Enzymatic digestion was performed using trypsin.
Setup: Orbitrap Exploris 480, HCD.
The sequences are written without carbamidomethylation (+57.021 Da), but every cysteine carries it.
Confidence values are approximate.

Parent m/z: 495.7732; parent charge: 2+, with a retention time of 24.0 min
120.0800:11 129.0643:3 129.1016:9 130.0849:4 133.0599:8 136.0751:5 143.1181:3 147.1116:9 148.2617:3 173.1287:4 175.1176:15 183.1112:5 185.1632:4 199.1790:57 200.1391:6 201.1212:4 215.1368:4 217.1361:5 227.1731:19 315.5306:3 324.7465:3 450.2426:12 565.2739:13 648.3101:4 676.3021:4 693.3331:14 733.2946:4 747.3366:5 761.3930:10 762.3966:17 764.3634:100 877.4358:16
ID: LIAQDFQR
Estimated probability: 0.99
Modified residues: none; Elemental formula: C44H71N13O13; Theoretical neutral mass: 989.5294 Da; Error: +2.4 ppm; Share of listed intensity explained: 70%; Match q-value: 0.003
Ions assigned:
120.0800 11 imm F
129.0643 3 unknown
129.1016 9 unknown
130.0849 4 unknown
133.0599 8 unknown
136.0751 5 unknown
143.1181 3 unknown
147.1116 9 unknown
148.2617 3 unknown
173.1287 4 unknown
175.1176 15 y1
183.1112 5 unknown
185.1632 4 unknown
199.1790 57 a2
200.1391 6 unknown
201.1212 4 unknown
215.1368 4 unknown
217.1361 5 unknown
227.1731 19 b2
315.5306 3 unknown
324.7465 3 unknown
450.2426 12 y3
565.2739 13 y4
648.3101 4 unknown
676.3021 4 y5-NH3
693.3331 14 y5
733.2946 4 unknown
747.3366 5 y6-NH3
761.3930 10 unknown
762.3966 17 unknown
764.3634 100 y6
877.4358 16 y7